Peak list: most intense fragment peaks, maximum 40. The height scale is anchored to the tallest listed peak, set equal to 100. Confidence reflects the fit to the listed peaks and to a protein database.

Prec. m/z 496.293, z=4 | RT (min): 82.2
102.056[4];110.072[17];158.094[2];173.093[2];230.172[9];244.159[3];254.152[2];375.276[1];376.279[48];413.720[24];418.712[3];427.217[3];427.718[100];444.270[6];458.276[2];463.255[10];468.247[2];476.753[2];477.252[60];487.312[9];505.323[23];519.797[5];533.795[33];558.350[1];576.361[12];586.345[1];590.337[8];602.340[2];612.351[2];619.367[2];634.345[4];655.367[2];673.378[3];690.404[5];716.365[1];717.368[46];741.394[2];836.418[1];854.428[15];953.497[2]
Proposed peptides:
  [+229.1629]-VDTGDHVIIINAEK[+229.1629] [near certain, 99%]
Mods: a TMT 6/10/11-plex tag on the N-terminus and a TMT 6/10/11-plex tag on K14
Theoretical neutral mass: 1981.1250 Da
Explained intensity: 86%
Protein: Large ribosomal subunit protein uL13 (rplM, B8FW04)
Protein's organism: Desulfitobacterium hafniense
Precursor neutral mass: 1981.143 Da
Cleavage: one end was not made by the enzyme
Residues the ladder does not order: V1-D2, T3-G4
Assigned peaks: 376.28 = y1, 505.32 = y2, 576.36 = y3, 690.40 = y4, 444.27 = b2, 602.34 = b4, 717.37 = b5, 854.43 = b6, 427.72 = b6^2, 953.50 = b7, 477.25 = b7^2, 533.80 = b8^2, 590.34 = b9^2, 487.31 = y2-H2O, 244.16 = y2-H2O^2, 558.35 = y3-H2O, 673.38 = y4-NH3, 836.42 = b6-H2O, 418.71 = b6-H2O^2, 468.25 = b7-H2O^2, 102.06 = E immonium, 110.07 = H immonium, 230.17 = intact tag

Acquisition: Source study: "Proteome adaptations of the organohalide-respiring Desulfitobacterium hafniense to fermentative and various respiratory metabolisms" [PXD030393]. Organism: Desulfitobacterium hafniense DCB-2. Sample conditions: strain: DCB-2; material: cells; extract: OFF-Gel peptide fraction; fraction: 02. Enzymatic digestion was performed using trypsin. Acquisition: HCD on Orbitrap Fusion Lumos.